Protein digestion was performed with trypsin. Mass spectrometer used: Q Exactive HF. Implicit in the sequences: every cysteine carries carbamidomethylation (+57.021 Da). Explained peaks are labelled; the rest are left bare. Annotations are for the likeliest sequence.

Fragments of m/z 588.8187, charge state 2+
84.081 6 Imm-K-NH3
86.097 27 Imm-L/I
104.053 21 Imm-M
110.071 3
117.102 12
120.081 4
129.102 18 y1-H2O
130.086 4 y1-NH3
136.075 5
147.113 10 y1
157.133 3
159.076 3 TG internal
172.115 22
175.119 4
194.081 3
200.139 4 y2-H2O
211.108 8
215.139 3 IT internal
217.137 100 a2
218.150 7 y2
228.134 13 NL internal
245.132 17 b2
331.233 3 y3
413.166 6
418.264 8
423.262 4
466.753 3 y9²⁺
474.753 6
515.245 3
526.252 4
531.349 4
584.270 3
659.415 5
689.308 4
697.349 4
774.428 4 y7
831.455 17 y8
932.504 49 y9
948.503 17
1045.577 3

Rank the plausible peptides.
MITGDNLTIAK - confident, 99%

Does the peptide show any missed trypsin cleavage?
The peptide contains none.